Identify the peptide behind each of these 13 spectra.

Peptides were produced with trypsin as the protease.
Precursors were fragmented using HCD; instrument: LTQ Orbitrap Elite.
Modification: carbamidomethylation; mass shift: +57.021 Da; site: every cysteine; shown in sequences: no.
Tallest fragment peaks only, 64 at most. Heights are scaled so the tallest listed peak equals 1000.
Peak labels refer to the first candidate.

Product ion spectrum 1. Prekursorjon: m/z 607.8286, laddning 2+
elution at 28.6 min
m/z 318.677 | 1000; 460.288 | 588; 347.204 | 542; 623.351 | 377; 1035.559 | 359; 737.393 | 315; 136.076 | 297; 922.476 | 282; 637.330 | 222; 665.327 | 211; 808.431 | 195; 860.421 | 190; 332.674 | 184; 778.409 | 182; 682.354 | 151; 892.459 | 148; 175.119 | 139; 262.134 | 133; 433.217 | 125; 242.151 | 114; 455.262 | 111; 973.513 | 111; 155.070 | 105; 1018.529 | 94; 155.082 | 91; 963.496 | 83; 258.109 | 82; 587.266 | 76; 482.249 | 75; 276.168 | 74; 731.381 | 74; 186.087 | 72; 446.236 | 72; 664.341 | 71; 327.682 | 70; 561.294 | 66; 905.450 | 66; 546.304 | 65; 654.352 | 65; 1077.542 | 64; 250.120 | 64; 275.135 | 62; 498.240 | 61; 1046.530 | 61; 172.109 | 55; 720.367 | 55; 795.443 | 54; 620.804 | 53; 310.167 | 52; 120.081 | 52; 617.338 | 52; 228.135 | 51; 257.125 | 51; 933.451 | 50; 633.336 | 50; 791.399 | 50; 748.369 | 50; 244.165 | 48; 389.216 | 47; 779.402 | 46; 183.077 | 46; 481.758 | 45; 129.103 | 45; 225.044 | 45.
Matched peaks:
- y1 +R, 175.119
- y5, 433.217
- y6 +I, 546.304
- y7 +A, 617.338
- y8 +N, 731.381
- y9 +E, 860.421
- y10 +I, 973.513
- b3 +GAI, 242.151
Best candidate: GAIIENAIGGSGR
Chance of being right: 0.90
Chemical formula: C50H87N17O18 | Calculated monoisotopic mass: 1213.6415 Da | Error: +0.9 ppm | Explained intensity: 10%

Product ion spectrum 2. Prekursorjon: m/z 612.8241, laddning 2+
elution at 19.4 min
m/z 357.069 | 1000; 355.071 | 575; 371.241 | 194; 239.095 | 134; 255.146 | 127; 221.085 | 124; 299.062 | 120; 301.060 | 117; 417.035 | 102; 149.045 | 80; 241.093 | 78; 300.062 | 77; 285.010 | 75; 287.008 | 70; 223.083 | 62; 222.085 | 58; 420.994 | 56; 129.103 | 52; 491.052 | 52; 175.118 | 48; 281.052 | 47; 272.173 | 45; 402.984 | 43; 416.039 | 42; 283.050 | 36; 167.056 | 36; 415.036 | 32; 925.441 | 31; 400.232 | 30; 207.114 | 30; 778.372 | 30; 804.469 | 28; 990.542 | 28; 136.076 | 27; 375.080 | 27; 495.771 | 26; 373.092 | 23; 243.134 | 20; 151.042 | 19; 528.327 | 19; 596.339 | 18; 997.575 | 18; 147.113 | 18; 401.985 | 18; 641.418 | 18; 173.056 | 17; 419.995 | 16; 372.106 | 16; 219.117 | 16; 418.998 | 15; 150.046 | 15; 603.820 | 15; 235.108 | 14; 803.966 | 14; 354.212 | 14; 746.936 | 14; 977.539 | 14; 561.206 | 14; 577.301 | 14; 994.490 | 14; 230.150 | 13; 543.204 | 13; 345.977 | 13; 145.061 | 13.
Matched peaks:
- y1 +R, 175.118
- y3 +PQ, 400.232
- y4 +K, 528.327
- y5 +L, 641.418
- y6 +Y, 804.469
- y8 +GE, 990.542
- y8++, 495.771
- y9++ +Y, 577.301
- b2 +AY, 235.108
- a2, 207.114
- prec-H2O++, 603.820
- Y immonium, 136.076
Best candidate: AYGEYLKPQR
Chance of being right: 0.85
Chemical formula: C56H85N15O16 | Calculated monoisotopic mass: 1223.6299 Da | Error: +3.1 ppm | Explained intensity: 7%

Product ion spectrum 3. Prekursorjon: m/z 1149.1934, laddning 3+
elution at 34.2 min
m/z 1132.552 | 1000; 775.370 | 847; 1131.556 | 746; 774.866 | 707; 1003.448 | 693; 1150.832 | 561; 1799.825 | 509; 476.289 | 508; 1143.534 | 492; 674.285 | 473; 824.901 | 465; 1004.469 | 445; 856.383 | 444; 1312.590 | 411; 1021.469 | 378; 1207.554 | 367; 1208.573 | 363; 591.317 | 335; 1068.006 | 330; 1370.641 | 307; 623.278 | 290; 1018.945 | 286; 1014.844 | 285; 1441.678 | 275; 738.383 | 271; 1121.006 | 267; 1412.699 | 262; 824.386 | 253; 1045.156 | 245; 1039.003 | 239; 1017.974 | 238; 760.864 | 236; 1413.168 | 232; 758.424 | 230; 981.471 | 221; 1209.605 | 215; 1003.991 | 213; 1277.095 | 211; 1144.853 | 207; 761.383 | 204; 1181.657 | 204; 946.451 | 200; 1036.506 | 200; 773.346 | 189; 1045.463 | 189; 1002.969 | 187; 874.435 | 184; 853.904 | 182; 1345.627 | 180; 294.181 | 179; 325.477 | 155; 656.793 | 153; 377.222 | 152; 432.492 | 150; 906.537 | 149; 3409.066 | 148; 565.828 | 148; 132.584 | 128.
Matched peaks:
- y6, 758.424
- y8 +YD, 1036.506
- y10 +GN, 1207.554
- y11 +Y, 1370.641
- y12 +A, 1441.678
- y18++, 1017.974
- b6, 623.278
- b12, 1312.590
- b12++, 656.793
- b14++ +VH, 774.866
- b15++ +V, 824.386
- b19++, 1002.969
- y9-H2O, 1132.552
- prec-NH3+++, 1143.534
- b14++ iso1, 775.370
Best candidate: ALEGHDVGDRFDVHVGANDAYGNYDENLVQR
Chance of being right: 0.90
Chemical formula: C147H217N45O52 | Calculated monoisotopic mass: 3444.5719 Da | Error: -3.9 ppm | Explained intensity: 32%

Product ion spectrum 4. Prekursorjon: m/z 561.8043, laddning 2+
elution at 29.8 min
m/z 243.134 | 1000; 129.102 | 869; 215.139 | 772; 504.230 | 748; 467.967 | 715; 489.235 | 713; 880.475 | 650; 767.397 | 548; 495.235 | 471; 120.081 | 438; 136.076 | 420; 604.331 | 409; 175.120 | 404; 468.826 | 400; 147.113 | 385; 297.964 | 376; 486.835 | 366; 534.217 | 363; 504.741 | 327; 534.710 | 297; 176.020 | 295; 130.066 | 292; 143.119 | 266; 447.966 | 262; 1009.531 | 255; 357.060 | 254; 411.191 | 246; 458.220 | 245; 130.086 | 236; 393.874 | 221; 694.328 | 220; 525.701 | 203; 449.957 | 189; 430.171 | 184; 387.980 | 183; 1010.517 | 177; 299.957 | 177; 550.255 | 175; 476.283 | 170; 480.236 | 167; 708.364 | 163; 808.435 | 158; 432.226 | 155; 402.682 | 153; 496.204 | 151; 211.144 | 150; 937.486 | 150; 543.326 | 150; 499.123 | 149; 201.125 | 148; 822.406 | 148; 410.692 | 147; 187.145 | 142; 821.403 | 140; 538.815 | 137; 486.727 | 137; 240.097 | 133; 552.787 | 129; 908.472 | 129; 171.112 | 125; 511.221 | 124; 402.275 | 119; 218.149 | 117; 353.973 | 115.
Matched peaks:
- y1 +K, 147.113
- y2 +A, 218.149
- y4 +AI, 402.275
- y6 +SD, 604.331
- y7 +Y, 767.397
- y8 +I, 880.475
- y9 +E, 1009.531
- b2 +IE, 243.134
- y1-H2O, 129.102
- y1-NH3, 130.086
- y2-NH3, 201.125
- y8-NH3++, 432.226
- a2, 215.139
- Y immonium, 136.076
Best candidate: IEIYSDAIAK
Chance of being right: 0.99
Chemical formula: C51H83N11O17 | Calculated monoisotopic mass: 1121.5968 Da | Error: -2.5 ppm | Explained intensity: 33%

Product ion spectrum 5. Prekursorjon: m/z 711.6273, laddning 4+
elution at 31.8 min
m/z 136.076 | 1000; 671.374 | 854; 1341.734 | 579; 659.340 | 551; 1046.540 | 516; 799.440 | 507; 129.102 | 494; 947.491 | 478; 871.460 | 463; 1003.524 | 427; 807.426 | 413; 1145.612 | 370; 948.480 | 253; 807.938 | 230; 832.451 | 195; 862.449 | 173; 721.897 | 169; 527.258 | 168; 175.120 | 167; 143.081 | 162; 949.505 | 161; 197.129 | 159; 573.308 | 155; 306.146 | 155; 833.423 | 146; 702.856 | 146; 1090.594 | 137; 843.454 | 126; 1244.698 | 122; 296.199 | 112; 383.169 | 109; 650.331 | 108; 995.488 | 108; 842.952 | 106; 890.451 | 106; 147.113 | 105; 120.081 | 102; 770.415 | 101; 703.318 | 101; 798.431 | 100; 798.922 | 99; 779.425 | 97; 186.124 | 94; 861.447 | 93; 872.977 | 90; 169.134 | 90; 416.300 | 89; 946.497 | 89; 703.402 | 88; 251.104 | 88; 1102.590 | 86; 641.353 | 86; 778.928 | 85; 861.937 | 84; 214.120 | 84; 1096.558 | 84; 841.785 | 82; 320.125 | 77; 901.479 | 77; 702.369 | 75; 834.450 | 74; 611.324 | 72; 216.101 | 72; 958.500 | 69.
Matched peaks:
- y1 +R, 175.120
- y3 +IK, 416.300
- y6 +TAD, 703.402
- y7 +E, 832.451
- y8 +D, 947.491
- y9 +V, 1046.540
- y10 +V, 1145.612
- y10++, 573.308
- y11 +V, 1244.698
- y12 +P, 1341.734
- y12++, 671.374
- y13++ +T, 721.897
- y14++ +N, 778.928
- y15++ +G, 807.426
- y16++ +A, 842.952
- y17++ +G, 871.460
- y19++ +GV, 949.505
- b2 +AA, 143.081
- b3 +Y, 306.146
- b9, 833.423
- b10 +I, 946.497
- b11 +G, 1003.524
- b12 +V, 1102.590
- b28+++, 890.451
- y14-NH3++, 770.415
- y15-H2O++, 798.431
- y15-NH3++, 798.922
- y16-NH3++, 834.450
- y17-H2O++, 862.449
- internal PV-CO, 169.134
- internal GK, 186.124
- internal PV, 197.129
- internal GVG, 214.120
- internal YS, 251.104
- internal PVV, 296.199
- Y immonium, 136.076
- y14++ iso1, 779.425
- y16++ iso1, 843.454
Best candidate: AAYSSGKPAIGVGAGNTPVVVDETADIKR
Chance of being right: 0.99
Chemical formula: C123H203N35O42 | Calculated monoisotopic mass: 2842.4825 Da | Error: -0.8 ppm | Explained intensity: 68%

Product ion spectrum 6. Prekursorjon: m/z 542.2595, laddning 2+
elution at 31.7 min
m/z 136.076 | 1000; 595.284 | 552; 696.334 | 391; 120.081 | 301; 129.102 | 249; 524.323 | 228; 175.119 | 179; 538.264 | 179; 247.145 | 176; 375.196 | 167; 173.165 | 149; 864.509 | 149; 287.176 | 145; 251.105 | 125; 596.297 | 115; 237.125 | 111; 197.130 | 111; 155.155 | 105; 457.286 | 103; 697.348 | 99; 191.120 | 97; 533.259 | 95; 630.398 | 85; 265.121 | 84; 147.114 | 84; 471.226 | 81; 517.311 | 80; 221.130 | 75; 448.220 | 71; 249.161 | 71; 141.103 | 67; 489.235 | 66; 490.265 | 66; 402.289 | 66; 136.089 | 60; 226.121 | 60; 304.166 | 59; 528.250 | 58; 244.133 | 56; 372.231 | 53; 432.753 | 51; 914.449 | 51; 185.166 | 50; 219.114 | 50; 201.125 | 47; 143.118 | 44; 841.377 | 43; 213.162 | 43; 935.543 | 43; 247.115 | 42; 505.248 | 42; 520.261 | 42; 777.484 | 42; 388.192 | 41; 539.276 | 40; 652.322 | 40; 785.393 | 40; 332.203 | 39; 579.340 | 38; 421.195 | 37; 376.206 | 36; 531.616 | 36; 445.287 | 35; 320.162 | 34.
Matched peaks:
- y1 +R, 175.119
- y2 +E, 304.166
- y3 +A, 375.196
- y4 +Y, 538.264
- y5 +G, 595.284
- y6 +T, 696.334
- b3 +[Gln->pyro-Glu]-QLY, 388.192
- b4 +T, 489.235
- y7-H2O++, 421.195
- b4-H2O, 471.226
- b5-H2O, 528.250
- a2, 197.130
- prec-H2O++, 533.259
- internal YT-CO, 237.125
- internal YT, 265.121
- Y immonium, 136.076
Best candidate: [Gln->pyro-Glu]-QLYTGYAER
Chance of being right: 0.99
Chemical formula: C49H70N12O16 | Calculated monoisotopic mass: 1082.5033 Da | Error: +1.1 ppm | Explained intensity: 45%

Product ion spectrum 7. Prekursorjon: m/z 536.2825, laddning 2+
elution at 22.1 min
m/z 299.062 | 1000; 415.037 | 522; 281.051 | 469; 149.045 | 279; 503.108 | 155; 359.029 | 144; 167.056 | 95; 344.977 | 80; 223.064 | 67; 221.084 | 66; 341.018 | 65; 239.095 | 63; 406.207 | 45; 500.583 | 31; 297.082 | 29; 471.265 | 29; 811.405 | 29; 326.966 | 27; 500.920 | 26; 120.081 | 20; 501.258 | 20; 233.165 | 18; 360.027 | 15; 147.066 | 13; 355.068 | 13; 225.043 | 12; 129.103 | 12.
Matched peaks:
- y4, 471.265
- y7 +PQD, 811.405
- y7++, 406.207
- a2, 233.165
- F immonium, 120.081
Best candidate: FLPQDPAQR
Chance of being right: 0.90
Chemical formula: C48H74N14O14 | Calculated monoisotopic mass: 1070.5509 Da | Error: -0.4 ppm | Explained intensity: 4%

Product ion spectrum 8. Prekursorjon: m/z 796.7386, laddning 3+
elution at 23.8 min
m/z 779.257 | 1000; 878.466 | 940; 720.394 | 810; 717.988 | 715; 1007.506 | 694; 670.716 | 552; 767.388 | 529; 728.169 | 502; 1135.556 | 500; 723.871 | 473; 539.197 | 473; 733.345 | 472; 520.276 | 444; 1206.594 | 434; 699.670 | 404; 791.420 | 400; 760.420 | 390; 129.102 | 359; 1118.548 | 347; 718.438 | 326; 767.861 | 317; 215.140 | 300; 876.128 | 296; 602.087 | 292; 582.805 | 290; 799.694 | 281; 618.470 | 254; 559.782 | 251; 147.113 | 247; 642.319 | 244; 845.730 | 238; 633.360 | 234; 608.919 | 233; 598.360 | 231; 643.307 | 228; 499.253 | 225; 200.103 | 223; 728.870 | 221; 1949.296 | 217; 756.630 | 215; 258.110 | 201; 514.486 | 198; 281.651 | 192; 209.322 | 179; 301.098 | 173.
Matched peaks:
- y1 +K, 147.113
- y5, 520.276
- y6 +L, 633.360
- y7 +S, 720.394
- y8 +A, 791.420
- y9 +S, 878.466
- y10 +E, 1007.506
- y11 +Q, 1135.556
- y12 +A, 1206.594
- y15++ +QQA, 767.388
- b4, 499.253
- y1-H2O, 129.102
- y11-NH3, 1118.548
- y11-NH3++, 559.782
- b10-H2O++, 582.805
- a2, 215.140
Best candidate: ELQQLKDQQAAQESASLSSQAK
Chance of being right: 0.99
Chemical formula: C98H166N30O39 | Calculated monoisotopic mass: 2387.1928 Da | Error: +0.5 ppm | Explained intensity: 42%

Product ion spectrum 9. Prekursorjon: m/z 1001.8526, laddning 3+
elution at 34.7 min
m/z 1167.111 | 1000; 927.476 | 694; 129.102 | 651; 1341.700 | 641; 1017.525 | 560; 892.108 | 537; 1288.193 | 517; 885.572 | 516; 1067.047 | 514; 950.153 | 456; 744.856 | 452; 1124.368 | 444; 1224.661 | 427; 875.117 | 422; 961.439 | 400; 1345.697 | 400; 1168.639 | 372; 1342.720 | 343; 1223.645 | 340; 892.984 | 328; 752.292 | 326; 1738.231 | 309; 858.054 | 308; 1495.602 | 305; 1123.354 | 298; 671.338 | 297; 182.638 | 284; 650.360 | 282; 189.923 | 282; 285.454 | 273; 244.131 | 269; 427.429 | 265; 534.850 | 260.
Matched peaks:
- y9, 961.439
- y13, 1341.700
- y19++, 1017.525
- y20++ +V, 1067.047
- y22++ +SI, 1167.111
- y23++ +I, 1223.645
- b3 +GVS, 244.131
- b7, 671.338
- a2, 129.102
Best candidate: GVSADQISIVSYGKEKPAVLGHDEAAYAK
Chance of being right: 0.90
Chemical formula: C133H211N35O44 | Calculated monoisotopic mass: 3002.5349 Da | Error: +0.4 ppm | Explained intensity: 34%

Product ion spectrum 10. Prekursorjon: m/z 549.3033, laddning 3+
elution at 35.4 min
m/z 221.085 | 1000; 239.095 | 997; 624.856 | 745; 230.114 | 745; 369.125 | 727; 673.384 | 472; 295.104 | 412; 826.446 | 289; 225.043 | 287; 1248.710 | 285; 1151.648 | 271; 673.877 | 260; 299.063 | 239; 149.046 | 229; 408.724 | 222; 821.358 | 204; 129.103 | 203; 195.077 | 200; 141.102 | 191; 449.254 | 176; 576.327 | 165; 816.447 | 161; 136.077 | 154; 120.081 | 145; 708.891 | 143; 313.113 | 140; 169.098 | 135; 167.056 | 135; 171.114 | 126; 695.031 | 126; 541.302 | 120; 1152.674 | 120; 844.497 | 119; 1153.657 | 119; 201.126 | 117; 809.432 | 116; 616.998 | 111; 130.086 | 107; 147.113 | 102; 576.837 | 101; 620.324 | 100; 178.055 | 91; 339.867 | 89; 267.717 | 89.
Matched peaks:
- y1 +K, 147.113
- y10, 1151.648
- y10++, 576.327
- y11 +P, 1248.710
- y11++, 624.856
- y12++ +P, 673.384
- y12+++, 449.254
- b2 +TQ, 230.114
- y1-H2O, 129.103
- y1-NH3, 130.086
- y2-NH3, 201.126
- F immonium, 120.081
- Y immonium, 136.077
Best candidate: TQAPPPAFYKDVLAK
Chance of being right: 0.90
Chemical formula: C78H120N18O21 | Calculated monoisotopic mass: 1644.8875 Da | Error: +0.3 ppm | Explained intensity: 33%

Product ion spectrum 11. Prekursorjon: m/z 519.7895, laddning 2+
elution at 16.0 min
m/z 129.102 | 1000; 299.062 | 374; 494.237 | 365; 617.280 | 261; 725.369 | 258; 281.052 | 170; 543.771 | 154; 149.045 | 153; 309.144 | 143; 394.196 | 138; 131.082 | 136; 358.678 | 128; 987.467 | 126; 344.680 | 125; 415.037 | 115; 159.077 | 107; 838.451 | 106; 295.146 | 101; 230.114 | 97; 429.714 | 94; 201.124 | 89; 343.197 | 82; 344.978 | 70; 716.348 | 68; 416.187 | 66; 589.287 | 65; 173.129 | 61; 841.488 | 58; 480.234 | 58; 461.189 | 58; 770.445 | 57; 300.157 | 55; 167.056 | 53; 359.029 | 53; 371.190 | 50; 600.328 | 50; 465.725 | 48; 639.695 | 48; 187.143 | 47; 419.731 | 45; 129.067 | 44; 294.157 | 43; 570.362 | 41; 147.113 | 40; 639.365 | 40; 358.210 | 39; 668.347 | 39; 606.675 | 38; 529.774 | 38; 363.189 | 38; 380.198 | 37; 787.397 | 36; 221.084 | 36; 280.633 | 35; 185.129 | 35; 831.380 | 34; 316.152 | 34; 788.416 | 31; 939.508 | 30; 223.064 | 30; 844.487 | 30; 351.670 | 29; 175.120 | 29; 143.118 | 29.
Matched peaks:
- y1 +R, 175.120
- y6, 668.347
- y7 +G, 725.369
- y7++, 363.189
- y8 +I, 838.451
- y8++, 419.731
- y9 +T, 939.508
- b2 +VT, 201.124
- a2, 173.129
Best candidate: VTIGGAEVHR
Chance of being right: 0.90
Chemical formula: C44H75N15O14 | Calculated monoisotopic mass: 1037.5618 Da | Error: +2.6 ppm | Explained intensity: 11%

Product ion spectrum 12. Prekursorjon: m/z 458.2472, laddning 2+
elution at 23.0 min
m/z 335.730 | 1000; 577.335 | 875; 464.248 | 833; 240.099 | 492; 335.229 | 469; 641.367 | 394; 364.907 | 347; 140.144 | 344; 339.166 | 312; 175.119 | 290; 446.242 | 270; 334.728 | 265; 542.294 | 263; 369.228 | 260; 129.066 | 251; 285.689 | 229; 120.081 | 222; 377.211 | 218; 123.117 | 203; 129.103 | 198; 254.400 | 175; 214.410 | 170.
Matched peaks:
- y1 +R, 175.119
- y3 +TT, 377.211
- y4 +S, 464.248
- y5 +L, 577.335
- b2 +[Gln->pyro-Glu]-QQ, 240.099
- b3 +V, 339.166
- y4-H2O, 446.242
Best candidate: [Gln->pyro-Glu]-QQVLSTTR
Chance of being right: 0.99
Chemical formula: C38H66N12O14 | Calculated monoisotopic mass: 914.4821 Da | Error: -2.5 ppm | Explained intensity: 41%

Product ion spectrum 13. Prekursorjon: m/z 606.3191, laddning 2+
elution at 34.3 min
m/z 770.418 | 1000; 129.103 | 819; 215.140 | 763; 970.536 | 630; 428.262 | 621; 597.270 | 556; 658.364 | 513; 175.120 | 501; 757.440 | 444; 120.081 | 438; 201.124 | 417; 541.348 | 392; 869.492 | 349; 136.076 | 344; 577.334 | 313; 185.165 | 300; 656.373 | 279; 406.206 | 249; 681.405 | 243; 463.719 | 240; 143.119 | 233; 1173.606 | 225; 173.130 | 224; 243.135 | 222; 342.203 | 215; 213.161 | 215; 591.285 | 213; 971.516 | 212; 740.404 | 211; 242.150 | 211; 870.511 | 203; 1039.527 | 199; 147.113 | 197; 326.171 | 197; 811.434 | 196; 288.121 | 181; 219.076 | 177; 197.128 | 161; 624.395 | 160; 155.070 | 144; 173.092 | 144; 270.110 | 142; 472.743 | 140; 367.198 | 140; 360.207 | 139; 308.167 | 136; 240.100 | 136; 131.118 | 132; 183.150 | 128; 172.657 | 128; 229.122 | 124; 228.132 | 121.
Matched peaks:
- y1 +K, 147.113
- y3 +YG, 367.198
- y5 +PL, 577.334
- y6 +Y, 740.404
- y7 +A, 811.434
- b2 +AT, 173.092
- b3 +D, 288.121
- y1-H2O, 129.103
- b3-H2O, 270.110
- Y immonium, 136.076
Best candidate: ATDLAYPLYGK
Chance of being right: 0.90
Chemical formula: C57H86N12O17 | Calculated monoisotopic mass: 1210.6234 Da | Error: +0.2 ppm | Explained intensity: 18%